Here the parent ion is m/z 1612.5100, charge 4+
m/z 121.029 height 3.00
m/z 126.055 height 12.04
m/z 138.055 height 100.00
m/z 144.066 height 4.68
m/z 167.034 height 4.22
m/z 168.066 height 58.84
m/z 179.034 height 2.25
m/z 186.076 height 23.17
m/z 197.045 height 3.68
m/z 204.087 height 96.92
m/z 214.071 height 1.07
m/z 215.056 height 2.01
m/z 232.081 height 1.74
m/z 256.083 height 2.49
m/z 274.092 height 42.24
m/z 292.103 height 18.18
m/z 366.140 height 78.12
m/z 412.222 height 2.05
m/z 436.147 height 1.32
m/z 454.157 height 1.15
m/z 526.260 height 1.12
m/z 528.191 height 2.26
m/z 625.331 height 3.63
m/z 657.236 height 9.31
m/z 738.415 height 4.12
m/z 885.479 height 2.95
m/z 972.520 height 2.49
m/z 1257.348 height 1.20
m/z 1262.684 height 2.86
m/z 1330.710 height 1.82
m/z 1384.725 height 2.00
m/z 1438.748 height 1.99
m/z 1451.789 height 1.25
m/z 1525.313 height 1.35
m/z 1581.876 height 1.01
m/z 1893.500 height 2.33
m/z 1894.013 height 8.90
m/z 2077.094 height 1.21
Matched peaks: no ion series assigned
Suggested sequence: unassigned
Measured neutral mass: 6446.011 Da

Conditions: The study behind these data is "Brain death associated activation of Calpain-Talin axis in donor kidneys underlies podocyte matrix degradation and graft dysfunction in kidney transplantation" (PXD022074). The analysed material came from Homo sapiens. Sample conditions: run type: fraction series; material: kidney cortex biopsy, pooled; fraction: gel slice 12. For digestion, trypsin was used. Note that the instrument was Q Exactive HF.